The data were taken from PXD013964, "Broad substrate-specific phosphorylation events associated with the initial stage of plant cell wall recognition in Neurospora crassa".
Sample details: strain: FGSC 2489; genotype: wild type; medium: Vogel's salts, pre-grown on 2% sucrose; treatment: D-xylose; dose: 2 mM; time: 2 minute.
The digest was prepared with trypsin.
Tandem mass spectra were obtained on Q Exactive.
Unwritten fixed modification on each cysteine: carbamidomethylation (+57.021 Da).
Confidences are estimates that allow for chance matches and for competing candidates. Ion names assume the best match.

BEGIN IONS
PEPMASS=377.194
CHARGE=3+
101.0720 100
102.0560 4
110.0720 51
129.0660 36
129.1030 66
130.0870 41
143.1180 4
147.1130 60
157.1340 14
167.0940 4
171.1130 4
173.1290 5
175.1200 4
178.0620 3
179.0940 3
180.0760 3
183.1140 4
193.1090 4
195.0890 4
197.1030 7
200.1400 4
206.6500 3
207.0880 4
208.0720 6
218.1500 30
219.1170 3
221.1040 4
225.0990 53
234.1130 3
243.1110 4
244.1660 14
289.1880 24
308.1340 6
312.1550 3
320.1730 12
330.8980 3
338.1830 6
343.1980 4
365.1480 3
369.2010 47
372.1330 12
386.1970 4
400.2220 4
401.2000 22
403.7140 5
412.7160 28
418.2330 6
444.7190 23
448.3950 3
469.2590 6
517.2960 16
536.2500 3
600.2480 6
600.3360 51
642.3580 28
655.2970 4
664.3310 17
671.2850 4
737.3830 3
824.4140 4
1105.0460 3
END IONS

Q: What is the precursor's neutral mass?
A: 1128.560 Da [(m/z − 1.00728) × 3].

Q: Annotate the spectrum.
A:
ion	m/z
y1 +K	147.1130
y2 +A	218.1500
y3 +A	289.1880
y4 +E	418.2330
y5 +V	517.2960
y6 +M[+15.9949]	664.3310
y7^2 +H	401.2000
y8^2 +S	444.7190
b2 +GA	129.0660
y1-18	129.1030
y1-17	130.0870
y2-18	200.1400
y4-18	400.2220
y6-64	600.3360
y7-64^2	369.2010
y8-64^2	412.7160
a2	101.0720
internal SH-28	197.1030
internal SH-18	207.0880
internal SH	225.0990
internal LSH-18	320.1730
internal LSH	338.1830
internal SHM[+15.9949]	372.1330
imm. E	102.0560
imm. H	110.0720

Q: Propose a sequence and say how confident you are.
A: GALSHM[+15.9949]VEAAK [0.99]

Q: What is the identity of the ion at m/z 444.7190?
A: The peak at m/z 444.7190 is y8^2: the last 8 residues (SHMVEAAK), charge 2+.

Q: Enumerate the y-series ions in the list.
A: y1, y2, y3, y4, y5, y6, y7 and y8.

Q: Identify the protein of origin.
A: 5-methyltetrahydropteroyltriglutamate--homocysteine S-methyltransferase (met-8, Q1K5P6), residues 749 to 759.

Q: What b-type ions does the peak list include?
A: b2.